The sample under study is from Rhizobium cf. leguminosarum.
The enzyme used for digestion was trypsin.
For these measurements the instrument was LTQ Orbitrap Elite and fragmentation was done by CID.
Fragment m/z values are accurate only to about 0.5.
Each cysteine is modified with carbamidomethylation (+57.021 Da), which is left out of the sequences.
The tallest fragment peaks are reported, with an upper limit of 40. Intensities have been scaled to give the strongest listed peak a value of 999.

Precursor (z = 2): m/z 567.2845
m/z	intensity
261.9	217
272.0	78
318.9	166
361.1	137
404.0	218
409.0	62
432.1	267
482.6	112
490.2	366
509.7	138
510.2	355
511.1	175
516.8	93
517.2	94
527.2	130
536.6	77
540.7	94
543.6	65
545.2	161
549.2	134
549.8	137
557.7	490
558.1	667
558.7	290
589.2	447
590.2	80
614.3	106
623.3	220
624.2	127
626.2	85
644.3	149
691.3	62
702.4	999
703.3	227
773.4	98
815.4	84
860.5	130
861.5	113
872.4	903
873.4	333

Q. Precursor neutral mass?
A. The value is 1132.554 Da, the product of (m/z − 1.00728) and 2.

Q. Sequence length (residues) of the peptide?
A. 10 residues.

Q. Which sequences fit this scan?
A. {"TCGILVEGER": "very strong"}

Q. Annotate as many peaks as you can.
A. b2 at 261.9, b3 at 318.9, y3 at 361.1, a4 at 404.0, b4 at 432.1, y4 at 490.2, y9^2 at 516.8, b5-H2O at 527.2, b5 at 545.2, precursor-H2O^2 at 558.1, y5 at 589.2, y5 iso1 at 590.2, b6-H2O at 626.2, b6 at 644.3, y6 at 702.4, y6 iso1 at 703.3, b7 at 773.4, y7 at 815.4, y8 at 872.4, y8 iso1 at 873.4